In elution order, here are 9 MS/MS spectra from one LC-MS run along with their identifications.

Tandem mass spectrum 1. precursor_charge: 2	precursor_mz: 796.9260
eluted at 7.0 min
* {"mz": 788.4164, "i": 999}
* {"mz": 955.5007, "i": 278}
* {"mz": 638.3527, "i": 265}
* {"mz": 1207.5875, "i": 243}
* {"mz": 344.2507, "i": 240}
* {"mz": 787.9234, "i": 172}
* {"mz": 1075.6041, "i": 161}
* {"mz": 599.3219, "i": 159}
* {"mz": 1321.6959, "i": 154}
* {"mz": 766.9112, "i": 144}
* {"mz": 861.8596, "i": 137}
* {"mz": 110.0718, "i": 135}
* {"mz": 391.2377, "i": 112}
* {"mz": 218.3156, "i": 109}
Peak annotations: {"599.3219": "y6+", "955.5007": "y9+", "1207.5875": "y11+", "638.3527": "b3+", "1321.6959": "b10+", "787.9234": "parent-H2O++", "788.4164": "parent-NH3++", "110.0718": "imm(H)"}
Sequence: [TMT6plex]-RHDINEGAAQPR (0.90)
Error: -0.5 ppm

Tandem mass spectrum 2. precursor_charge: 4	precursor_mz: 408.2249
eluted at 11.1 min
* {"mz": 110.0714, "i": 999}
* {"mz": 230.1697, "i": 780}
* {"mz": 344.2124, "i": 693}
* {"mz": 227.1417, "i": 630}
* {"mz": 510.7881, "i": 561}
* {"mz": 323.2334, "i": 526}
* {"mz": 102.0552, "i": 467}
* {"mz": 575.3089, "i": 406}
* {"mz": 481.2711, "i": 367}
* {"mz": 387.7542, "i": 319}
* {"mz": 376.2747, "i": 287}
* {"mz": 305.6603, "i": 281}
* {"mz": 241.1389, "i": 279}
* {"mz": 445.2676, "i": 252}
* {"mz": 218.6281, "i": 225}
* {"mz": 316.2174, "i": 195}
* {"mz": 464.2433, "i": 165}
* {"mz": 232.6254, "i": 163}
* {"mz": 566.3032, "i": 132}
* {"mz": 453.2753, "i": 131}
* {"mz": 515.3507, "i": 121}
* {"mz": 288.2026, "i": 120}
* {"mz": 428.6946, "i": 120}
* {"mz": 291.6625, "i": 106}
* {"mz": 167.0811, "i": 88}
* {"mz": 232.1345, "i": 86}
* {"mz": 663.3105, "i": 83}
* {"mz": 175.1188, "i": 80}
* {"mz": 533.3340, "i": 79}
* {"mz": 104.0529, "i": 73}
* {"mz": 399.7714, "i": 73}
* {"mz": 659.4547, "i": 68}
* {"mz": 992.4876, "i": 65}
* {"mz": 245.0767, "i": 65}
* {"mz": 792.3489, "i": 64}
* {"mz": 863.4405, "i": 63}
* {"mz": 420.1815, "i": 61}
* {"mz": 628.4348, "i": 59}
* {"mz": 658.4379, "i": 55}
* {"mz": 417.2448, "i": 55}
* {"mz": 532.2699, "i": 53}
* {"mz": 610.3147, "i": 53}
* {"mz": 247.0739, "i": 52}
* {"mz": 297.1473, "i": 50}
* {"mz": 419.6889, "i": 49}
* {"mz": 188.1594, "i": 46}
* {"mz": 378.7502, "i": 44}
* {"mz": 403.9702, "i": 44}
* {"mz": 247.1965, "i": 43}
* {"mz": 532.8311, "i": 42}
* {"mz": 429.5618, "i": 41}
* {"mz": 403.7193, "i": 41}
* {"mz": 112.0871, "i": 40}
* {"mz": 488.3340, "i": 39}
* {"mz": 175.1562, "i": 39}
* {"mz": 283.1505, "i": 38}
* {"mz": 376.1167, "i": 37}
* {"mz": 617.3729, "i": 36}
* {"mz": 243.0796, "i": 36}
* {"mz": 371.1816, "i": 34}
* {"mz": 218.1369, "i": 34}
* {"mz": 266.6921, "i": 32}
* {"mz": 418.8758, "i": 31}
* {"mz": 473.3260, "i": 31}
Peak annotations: {"376.2747": "y1+", "266.6921": "y2++", "323.2334": "y3++", "387.7542": "y4++", "445.2676": "y5++", "510.7881": "y6++", "575.3089": "y7++", "429.5618": "y8+++", "344.2124": "b1+", "481.2711": "b2+", "241.1389": "b2++", "610.3147": "b3+", "305.6603": "b3++", "371.1816": "b4++", "428.6946": "b5++", "418.8758": "b8+++", "515.3507": "y2-NH3+", "628.4348": "y3-NH3+", "378.7502": "y4-H2O++", "566.3032": "y7-H2O++", "464.2433": "b2-NH3+", "232.1345": "b2-H2O++", "232.6254": "b2-NH3++", "297.1473": "b3-NH3++", "419.6889": "b5-H2O++", "420.1815": "b5-NH3++", "316.2174": "a1+", "453.2753": "a2+", "403.7193": "parent-H2O++++", "403.9702": "parent-NH3++++", "245.0767": "int. DE", "247.0739": "int. MD", "376.1167": "int. EMD", "102.0552": "imm(E)", "104.0529": "imm(M)", "110.0714": "imm(H)", "112.0871": "imm(R-NH3)", "230.1697": "tag ion"}
Sequence: [TMT6plex]-NHEMDEIRK[TMT6plex] (0.99)
Error: -0.3 ppm

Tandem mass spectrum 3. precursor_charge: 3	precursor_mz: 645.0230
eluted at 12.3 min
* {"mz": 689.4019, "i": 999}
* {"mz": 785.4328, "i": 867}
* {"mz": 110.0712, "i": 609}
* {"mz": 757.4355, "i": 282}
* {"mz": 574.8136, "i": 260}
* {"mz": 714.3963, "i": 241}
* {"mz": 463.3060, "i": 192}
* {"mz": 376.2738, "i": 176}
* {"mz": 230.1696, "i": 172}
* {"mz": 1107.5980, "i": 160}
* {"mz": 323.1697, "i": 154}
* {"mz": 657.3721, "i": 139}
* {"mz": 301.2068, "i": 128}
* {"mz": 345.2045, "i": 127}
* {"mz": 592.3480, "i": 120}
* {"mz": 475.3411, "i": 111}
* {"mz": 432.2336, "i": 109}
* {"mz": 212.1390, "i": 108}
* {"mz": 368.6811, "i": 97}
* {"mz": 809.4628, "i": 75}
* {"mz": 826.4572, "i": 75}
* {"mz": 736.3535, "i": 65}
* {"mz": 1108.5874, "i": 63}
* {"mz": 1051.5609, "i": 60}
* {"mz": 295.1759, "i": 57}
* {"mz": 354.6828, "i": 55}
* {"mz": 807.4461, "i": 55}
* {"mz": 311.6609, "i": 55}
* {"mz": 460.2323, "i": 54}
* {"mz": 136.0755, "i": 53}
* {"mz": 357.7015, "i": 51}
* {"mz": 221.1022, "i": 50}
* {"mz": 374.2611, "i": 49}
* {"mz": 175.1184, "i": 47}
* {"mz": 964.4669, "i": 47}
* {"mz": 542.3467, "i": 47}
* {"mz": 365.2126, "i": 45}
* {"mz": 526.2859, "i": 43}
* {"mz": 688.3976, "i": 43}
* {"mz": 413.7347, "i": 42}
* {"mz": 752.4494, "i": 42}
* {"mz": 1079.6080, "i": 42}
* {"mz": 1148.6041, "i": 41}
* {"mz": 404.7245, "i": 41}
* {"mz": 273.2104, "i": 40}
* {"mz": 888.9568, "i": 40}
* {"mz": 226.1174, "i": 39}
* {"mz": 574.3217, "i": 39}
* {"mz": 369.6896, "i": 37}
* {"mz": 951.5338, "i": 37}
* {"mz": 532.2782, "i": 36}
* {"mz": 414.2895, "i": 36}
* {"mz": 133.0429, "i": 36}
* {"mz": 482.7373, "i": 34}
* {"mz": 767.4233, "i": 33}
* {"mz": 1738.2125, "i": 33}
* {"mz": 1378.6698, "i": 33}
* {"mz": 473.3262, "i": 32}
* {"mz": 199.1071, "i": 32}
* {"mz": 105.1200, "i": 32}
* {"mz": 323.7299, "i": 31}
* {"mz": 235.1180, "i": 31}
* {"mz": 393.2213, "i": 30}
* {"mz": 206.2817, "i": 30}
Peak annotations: {"376.2738": "y1+", "463.3060": "y2+", "592.3480": "y3+", "689.4019": "y4+", "345.2045": "y4++", "826.4572": "y5+", "413.7347": "y5++", "1051.5609": "y7+", "526.2859": "y7++", "574.8136": "y8++", "301.2068": "b1+", "414.2895": "b2+", "542.3467": "b3+", "657.3721": "b4+", "714.3963": "b5+", "785.4328": "b6+", "1107.5980": "b9+", "404.7245": "y5-H2O++", "767.4233": "b6-H2O+", "273.2104": "a1+", "757.4355": "a6+", "226.1174": "int. PQ", "235.1180": "int. HP", "323.1697": "int. PPQ", "110.0712": "imm(H)", "230.1696": "tag ion"}
Sequence: [TMT6plex]-ALQDGAPPQHPESK[TMT6plex] (0.99)
Error: +0.1 ppm

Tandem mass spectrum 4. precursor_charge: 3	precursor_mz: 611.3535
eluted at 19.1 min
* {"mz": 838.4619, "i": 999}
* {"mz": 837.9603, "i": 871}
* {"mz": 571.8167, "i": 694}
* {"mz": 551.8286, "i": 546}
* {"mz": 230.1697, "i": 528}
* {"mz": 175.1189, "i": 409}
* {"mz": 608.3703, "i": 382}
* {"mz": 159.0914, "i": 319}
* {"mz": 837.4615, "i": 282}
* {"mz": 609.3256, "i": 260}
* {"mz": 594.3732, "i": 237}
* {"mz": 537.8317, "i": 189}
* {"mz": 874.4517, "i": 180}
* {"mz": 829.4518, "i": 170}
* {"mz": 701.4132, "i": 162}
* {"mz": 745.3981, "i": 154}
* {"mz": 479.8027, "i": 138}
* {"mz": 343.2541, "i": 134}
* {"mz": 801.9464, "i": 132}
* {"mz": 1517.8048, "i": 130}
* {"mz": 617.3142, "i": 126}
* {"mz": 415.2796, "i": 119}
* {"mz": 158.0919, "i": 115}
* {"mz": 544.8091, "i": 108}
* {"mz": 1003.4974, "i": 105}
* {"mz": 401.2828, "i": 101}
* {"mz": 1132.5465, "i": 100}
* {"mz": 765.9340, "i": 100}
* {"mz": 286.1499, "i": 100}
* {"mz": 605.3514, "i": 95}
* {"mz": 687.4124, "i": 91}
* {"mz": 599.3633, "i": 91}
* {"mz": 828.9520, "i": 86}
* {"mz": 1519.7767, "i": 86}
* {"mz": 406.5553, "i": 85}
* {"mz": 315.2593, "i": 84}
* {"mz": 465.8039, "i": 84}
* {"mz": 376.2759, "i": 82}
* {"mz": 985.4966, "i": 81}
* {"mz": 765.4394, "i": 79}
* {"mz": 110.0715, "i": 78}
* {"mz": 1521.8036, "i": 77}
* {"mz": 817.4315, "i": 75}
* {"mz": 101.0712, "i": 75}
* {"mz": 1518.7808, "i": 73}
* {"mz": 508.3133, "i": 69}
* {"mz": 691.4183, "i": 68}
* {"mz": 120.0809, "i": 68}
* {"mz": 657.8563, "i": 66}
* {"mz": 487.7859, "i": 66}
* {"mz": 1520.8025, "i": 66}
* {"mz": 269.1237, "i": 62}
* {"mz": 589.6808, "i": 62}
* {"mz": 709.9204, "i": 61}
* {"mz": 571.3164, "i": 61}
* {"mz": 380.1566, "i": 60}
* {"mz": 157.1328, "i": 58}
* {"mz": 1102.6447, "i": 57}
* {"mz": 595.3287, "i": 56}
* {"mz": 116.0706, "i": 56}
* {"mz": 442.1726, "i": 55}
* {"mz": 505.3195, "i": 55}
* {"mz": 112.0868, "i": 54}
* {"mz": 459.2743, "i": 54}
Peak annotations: {"175.1189": "y1+", "617.3142": "y4+", "817.4315": "y6+", "874.4517": "y7+", "1003.4974": "y8+", "1132.5465": "y9+", "745.3981": "y10++", "343.2541": "b1+", "415.2796": "b3++", "479.8027": "b4++", "508.3133": "b5++", "1102.6447": "b6+", "551.8286": "b6++", "608.3703": "b7++", "701.4132": "b8++", "765.4394": "b9++", "158.0919": "y1-NH3+", "286.1499": "y2-NH3+", "599.3633": "b7-H2O++", "315.2593": "a1+", "605.3514": "parent-H2O+++", "101.0712": "imm(Q)", "112.0868": "imm(R-NH3)", "159.0914": "imm(W)", "230.1697": "tag ion", "765.9340": "b9++ iso1"}
Sequence: [TMT6plex]-LK[TMT6plex]EEGSIWQQR (0.99)
Error: +1.6 ppm

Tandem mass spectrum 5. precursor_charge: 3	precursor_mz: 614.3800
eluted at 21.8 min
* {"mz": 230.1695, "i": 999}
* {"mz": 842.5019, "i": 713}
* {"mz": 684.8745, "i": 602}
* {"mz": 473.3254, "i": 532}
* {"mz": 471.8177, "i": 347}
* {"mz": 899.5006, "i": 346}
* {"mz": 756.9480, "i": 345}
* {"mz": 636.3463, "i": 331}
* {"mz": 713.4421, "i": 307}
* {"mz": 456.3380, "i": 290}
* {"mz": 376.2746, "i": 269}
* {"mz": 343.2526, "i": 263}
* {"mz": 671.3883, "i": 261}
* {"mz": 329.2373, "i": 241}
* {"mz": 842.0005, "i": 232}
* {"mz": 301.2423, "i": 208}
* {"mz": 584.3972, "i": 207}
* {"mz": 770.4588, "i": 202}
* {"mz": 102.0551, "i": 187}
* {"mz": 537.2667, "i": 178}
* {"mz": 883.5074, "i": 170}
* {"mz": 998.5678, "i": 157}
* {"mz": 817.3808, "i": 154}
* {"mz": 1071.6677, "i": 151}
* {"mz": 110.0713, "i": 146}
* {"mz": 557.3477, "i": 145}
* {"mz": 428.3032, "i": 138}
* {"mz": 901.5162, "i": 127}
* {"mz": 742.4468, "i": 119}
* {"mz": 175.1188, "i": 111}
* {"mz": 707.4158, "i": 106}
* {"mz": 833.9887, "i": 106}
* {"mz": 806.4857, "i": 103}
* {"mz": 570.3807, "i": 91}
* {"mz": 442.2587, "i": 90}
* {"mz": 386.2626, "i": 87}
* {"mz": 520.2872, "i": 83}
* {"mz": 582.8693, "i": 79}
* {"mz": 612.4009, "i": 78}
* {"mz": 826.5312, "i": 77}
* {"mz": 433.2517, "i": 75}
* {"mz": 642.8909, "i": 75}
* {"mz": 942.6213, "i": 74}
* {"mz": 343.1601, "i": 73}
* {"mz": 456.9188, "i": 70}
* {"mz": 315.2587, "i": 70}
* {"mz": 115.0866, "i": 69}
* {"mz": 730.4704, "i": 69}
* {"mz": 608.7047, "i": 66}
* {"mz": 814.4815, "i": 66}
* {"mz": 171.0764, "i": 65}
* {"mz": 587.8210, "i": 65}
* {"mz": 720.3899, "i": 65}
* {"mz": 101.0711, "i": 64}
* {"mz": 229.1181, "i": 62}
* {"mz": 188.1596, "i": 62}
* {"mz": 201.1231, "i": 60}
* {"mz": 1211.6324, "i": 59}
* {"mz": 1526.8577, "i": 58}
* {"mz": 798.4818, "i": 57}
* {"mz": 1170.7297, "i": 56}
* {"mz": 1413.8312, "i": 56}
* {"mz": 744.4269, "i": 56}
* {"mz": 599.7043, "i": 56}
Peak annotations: {"376.2746": "y1+", "473.3254": "y2+", "730.4704": "y4+", "942.6213": "y6+", "471.8177": "y6++", "1071.6677": "y7+", "1170.7297": "y8+", "642.8909": "y9++", "1413.8312": "y10+", "707.4158": "y10++", "756.9480": "y11++", "329.2373": "b1+", "428.3032": "b2+", "557.3477": "b3+", "671.3883": "b4+", "770.4588": "b5+", "899.5006": "b6+", "998.5678": "b7+", "612.4009": "y3-NH3+", "713.4421": "y4-NH3+", "826.5312": "y5-NH3+", "301.2423": "a1+", "608.7047": "parent-NH3+++", "343.1601": "int. VEN", "102.0551": "imm(E)", "230.1695": "tag ion"}
Sequence: [TMT6plex]-VVENVEVITRPK[TMT6plex] (0.99)
Error: -0.3 ppm

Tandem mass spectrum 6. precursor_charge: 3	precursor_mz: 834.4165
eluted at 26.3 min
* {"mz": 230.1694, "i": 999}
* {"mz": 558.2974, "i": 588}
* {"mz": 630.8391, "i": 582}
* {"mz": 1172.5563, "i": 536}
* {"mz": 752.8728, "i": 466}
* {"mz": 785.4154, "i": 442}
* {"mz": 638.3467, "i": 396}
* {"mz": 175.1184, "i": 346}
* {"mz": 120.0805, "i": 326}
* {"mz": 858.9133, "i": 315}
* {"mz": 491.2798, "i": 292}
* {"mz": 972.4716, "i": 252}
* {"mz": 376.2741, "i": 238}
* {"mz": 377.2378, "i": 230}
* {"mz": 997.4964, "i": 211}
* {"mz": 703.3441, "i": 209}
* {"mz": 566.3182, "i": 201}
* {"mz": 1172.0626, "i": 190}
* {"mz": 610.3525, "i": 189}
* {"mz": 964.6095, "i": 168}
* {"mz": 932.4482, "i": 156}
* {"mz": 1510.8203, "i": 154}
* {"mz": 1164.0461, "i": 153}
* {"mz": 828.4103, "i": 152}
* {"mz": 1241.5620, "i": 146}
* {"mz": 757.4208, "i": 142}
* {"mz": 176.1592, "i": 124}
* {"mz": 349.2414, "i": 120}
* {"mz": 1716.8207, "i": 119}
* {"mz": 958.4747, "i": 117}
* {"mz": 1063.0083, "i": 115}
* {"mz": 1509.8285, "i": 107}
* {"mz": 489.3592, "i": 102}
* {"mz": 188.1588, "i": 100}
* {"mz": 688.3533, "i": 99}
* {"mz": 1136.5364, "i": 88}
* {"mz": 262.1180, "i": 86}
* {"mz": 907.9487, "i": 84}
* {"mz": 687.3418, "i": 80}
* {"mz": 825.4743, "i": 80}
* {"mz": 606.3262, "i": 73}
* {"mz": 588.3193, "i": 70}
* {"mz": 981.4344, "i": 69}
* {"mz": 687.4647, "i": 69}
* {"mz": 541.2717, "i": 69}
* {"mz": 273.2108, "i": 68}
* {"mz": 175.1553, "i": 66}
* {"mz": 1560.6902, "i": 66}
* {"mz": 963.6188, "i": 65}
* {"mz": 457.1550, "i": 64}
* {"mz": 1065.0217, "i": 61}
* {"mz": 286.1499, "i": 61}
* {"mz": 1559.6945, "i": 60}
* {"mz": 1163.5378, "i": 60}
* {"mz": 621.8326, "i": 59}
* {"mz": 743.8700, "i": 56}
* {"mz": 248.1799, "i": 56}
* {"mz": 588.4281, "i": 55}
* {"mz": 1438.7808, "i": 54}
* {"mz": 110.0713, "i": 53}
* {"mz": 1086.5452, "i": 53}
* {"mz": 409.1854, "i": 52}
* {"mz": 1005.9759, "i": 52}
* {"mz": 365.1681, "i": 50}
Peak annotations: {"175.1184": "y1+", "558.2974": "y5+", "687.3418": "y6+", "566.3182": "y8++", "630.8391": "y9++", "688.3533": "y10++", "752.8728": "y11++", "1716.8207": "y13+", "858.9133": "y13++", "932.4482": "y14++", "1005.9759": "y15++", "1063.0083": "y16++", "377.2378": "b1+", "491.2798": "b2+", "638.3467": "b3+", "785.4154": "b4+", "997.4964": "b6+", "1241.5620": "b8+", "907.9487": "b11++", "972.4716": "b12++", "286.1499": "y2-NH3+", "541.2717": "y5-NH3+", "621.8326": "y9-H2O++", "743.8700": "y11-H2O++", "349.2414": "a1+", "610.3525": "a3+", "757.4208": "a4+", "828.4103": "parent-H2O+++", "262.1180": "int. NF", "409.1854": "int. NFF", "457.1550": "int. PDED", "120.0805": "imm(F)", "230.1694": "tag ion"}
Sequence: [TMT6plex]-FNFFPDEDESK[TMT6plex]EPSAQR (0.99)
Error: +0.0 ppm

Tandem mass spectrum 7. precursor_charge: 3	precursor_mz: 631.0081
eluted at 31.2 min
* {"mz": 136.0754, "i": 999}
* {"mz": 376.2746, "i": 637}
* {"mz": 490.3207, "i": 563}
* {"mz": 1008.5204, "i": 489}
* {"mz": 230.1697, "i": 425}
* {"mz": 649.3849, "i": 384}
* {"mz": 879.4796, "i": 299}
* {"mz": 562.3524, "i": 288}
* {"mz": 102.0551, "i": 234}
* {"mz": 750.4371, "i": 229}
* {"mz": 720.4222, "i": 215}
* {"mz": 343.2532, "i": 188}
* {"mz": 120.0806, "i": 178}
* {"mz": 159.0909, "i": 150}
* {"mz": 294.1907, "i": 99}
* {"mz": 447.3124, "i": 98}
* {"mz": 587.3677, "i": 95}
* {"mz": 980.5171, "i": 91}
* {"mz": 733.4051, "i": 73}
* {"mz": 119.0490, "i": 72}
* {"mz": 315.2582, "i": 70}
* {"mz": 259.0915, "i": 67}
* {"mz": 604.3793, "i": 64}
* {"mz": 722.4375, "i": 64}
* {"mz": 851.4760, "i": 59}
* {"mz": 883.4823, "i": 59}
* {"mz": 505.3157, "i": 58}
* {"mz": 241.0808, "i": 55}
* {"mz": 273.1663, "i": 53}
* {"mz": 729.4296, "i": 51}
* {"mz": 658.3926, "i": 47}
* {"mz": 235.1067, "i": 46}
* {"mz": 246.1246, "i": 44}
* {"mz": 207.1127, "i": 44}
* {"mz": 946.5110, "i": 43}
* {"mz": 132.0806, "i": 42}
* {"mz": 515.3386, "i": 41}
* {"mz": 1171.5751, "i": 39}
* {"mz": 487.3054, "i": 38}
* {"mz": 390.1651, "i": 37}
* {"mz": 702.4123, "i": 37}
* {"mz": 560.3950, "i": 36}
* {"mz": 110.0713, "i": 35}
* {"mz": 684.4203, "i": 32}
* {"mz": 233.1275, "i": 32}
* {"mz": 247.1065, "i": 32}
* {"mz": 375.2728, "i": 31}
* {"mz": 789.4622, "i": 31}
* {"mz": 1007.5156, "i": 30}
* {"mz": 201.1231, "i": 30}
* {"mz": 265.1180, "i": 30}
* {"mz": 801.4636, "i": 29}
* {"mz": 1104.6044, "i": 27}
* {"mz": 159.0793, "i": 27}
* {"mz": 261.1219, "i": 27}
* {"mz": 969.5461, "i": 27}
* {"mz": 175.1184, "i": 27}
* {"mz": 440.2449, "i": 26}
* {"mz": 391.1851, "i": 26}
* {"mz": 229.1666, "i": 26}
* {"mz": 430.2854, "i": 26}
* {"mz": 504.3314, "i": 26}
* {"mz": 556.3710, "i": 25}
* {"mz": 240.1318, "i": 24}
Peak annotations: {"376.2746": "y1+", "562.3524": "y2+", "649.3849": "y3+", "720.4222": "y4+", "883.4823": "y5+", "343.2532": "b1+", "490.3207": "b2+", "587.3677": "b3+", "750.4371": "b4+", "879.4796": "b5+", "1008.5204": "b6+", "1171.5751": "b7+", "273.1663": "y2-NH3++", "702.4123": "y4-H2O+", "315.2582": "a1+", "722.4375": "a4+", "207.1127": "int. YA-CO", "233.1275": "int. PY-CO", "235.1067": "int. YA", "241.0808": "int. EE-H2O", "259.0915": "int. EE", "261.1219": "int. PY", "390.1651": "int. PYE", "102.0551": "imm(E)", "120.0806": "imm(F)", "136.0754": "imm(Y)", "159.0909": "imm(W)", "230.1697": "tag ion"}
Sequence: [TMT6plex]-IFPYEEYASWK[TMT6plex] (0.99)
Error: +2.9 ppm

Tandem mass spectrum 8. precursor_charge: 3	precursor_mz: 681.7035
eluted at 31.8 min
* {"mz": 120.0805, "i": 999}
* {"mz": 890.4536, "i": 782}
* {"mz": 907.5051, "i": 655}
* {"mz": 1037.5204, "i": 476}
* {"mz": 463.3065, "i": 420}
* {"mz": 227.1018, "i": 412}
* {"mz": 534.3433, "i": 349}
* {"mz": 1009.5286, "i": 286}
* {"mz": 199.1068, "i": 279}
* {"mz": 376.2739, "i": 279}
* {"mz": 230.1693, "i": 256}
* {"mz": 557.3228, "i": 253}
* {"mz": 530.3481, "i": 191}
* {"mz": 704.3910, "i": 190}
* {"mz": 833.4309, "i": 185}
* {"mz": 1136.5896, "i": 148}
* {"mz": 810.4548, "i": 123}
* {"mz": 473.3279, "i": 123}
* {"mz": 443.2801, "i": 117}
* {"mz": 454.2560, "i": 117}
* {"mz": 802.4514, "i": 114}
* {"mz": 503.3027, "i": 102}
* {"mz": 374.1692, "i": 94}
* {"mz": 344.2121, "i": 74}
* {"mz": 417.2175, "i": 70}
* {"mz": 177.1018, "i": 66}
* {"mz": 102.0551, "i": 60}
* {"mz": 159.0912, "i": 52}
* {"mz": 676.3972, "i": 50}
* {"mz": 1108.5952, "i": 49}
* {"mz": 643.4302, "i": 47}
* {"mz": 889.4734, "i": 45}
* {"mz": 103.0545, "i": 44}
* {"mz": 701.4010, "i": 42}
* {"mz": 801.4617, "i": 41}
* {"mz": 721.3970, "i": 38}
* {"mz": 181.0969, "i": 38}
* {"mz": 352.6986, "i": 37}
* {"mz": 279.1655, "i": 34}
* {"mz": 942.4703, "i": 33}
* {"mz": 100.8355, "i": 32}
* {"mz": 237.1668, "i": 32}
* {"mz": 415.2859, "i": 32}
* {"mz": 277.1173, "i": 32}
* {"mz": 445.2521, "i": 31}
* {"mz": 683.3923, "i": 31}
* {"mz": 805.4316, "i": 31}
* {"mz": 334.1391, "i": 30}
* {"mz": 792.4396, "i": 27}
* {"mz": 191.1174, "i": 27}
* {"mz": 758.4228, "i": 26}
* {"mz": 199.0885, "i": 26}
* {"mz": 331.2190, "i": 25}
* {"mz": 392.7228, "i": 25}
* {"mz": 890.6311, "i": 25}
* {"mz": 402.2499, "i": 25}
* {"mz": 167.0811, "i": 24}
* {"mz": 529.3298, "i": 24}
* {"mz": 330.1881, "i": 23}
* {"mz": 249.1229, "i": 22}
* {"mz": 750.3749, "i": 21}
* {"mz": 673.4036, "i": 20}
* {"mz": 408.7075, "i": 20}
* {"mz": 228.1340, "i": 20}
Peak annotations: {"376.2739": "y1+", "463.3065": "y2+", "534.3433": "y3+", "810.4548": "y5+", "907.5051": "y6+", "454.2560": "y6++", "344.2121": "b1+", "443.2801": "b2+", "557.3228": "b3+", "704.3910": "b4+", "833.4309": "b5+", "890.4536": "b6+", "1037.5204": "b7+", "1136.5896": "b8+", "792.4396": "y5-H2O+", "445.2521": "y6-H2O++", "415.2859": "a2+", "529.3298": "a3+", "676.3972": "a4+", "1009.5286": "a7+", "1108.5952": "a8+", "199.1068": "int. PE-CO", "227.1018": "int. PE", "249.1229": "int. FE-CO", "277.1173": "int. FE", "334.1391": "int. FEG", "374.1692": "int. PEF", "102.0551": "imm(E)", "120.0805": "imm(F)", "230.1693": "tag ion"}
Sequence: [TMT6plex]-NVNFEGFVPEFASK[TMT6plex] (0.99)
Error: +0.4 ppm
Probable co-eluting peptide: [TMT6plex]-TATPTTPTVQNVLINPSLIGPK[TMT6plex] (4+), giving y2+ 473.3279, b3+ 503.3027, y3+ 530.3481, y4+ 643.4302, b5+ 701.4010, b6+ 802.4514

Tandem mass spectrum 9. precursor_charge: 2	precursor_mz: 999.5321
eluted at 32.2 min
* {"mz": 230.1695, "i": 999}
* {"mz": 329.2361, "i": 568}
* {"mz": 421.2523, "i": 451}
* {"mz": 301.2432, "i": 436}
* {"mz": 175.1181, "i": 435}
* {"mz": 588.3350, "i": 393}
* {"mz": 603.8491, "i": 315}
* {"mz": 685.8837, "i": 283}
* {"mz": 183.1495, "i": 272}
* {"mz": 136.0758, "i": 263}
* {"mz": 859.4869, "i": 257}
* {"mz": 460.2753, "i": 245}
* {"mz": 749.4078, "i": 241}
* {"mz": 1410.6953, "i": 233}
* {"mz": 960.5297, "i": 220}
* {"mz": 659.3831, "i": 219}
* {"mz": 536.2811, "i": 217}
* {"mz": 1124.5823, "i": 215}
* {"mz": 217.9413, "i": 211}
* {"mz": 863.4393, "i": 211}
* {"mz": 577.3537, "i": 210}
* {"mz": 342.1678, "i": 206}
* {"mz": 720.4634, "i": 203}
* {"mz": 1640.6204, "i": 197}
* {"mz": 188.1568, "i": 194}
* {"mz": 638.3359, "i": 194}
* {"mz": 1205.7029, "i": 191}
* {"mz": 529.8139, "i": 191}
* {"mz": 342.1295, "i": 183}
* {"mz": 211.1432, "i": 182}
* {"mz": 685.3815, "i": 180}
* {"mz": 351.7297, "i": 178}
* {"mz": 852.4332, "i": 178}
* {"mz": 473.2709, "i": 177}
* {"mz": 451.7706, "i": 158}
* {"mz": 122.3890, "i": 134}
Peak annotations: {"175.1181": "y1+", "421.2523": "y3+", "536.2811": "y4+", "329.2361": "b1+", "460.2753": "b2+", "588.3350": "b3+", "859.4869": "b6+", "960.5297": "b7+", "301.2432": "a1+", "342.1295": "int. PED", "136.0758": "imm(Y)", "230.1695": "tag ion"}
Sequence: [TMT6plex]-VMQASLTYLPEDFVR (0.99)
Error: +0.1 ppm

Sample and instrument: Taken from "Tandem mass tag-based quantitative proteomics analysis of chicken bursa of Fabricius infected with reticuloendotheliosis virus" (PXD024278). Taxonomy: Gallus gallus. Recorded for this sample: strain: specific-pathogen-free chicken; material: bursa of Fabricius; fraction: 5. Enzyme: trypsin. MS instrument: Q Exactive Plus | fragmentation: HCD.